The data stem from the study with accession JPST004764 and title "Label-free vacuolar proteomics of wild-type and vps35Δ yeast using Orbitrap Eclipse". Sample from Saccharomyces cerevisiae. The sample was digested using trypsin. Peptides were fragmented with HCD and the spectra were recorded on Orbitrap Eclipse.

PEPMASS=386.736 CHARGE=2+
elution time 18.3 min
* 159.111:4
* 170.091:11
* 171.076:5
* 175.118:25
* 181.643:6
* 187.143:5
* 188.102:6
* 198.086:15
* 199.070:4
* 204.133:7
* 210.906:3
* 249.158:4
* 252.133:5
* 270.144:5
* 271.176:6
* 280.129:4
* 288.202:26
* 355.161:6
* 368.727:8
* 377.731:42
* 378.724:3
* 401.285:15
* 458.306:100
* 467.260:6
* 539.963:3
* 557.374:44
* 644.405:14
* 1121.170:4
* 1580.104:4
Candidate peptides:
- QSVGLIR	very high, 99%
Mods: none | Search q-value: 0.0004 | From protein: Major facilitator superfamily domain-containing protein YCR023C (YCR023C, P25351) | Protein positions: 312-318 | Species: Saccharomyces cerevisiae | Precursor neutral mass: 771.457 Da | Residues whose order the peaks leave open: none
Peak assignments: 458.306 y4+, 557.374 y5+, 377.731 precursor-H2O++, 288.202 y2+, 175.118 y1+, 198.086 b2-H2O+, 401.285 y3+, 644.405 y6+, 467.260 b5-H2O+, 271.176 y2-NH3+, 355.161 b4-NH3+, 188.102 a2+, 199.070 b2-NH3+